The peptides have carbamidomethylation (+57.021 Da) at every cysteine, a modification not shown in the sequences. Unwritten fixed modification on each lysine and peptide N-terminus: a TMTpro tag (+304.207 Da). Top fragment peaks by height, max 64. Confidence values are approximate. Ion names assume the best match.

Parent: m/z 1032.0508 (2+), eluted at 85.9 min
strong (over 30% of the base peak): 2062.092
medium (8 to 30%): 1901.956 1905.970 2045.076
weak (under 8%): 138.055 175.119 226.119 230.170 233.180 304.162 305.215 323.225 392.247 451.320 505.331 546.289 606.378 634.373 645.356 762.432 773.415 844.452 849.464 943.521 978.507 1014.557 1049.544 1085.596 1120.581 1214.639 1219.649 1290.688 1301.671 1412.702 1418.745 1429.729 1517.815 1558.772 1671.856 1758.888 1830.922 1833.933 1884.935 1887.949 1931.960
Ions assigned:
m/z 175.12: y1 +R
m/z 304.16: y2 +E
m/z 546.29: y4 +LE
m/z 645.36: y5 +V
m/z 773.42: y6 +Q
m/z 844.45: y7 +A
m/z 943.52: y8 +V
m/z 1014.56: y9 +A
m/z 1085.60: y10 +A
m/z 1214.64: y11 +E
m/z 1301.67: y12 +S
m/z 1429.73: y13 +Q
m/z 1558.77: y14 +E
m/z 1671.86: y15 +L
m/z 392.25: b1 +S
m/z 505.33: b2 +L
m/z 634.37: b3 +E
m/z 762.43: b4 +Q
m/z 849.46: b5 +S
m/z 978.51: b6 +E
m/z 1049.54: b7 +A
m/z 1120.58: b8 +A
m/z 1219.65: b9 +V
m/z 1290.69: b10 +A
m/z 1418.75: b11 +Q
m/z 1517.82: b12 +V
m/z 1412.70: y13-NH3
m/z 606.38: a3
m/z 305.22: cleaved tag
Match: SLEQSEAAVAQVLEER
Assignment confidence: 0.99
PTMs: only the fixed ones
Chemical formula: C81[13C]7H148N22[15N]2O32
Theoretical neutral mass: 2062.0867 Da
Mass error: +0.2 ppm
Bond coverage: 14 of 15
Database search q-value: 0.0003
Observed mass: 2062.087 Da

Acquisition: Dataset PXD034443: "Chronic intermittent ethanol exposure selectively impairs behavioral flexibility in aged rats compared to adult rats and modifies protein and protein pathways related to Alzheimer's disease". The sample comes from Rattus norvegicus. Sample conditions: material: hippocampus; time: aged (70 weeks old at start); tmt mix: ethanol gavage and water gavage rats; fraction: 13. The proteins were cleaved with trypsin. MS/MS acquired on Q Exactive HF.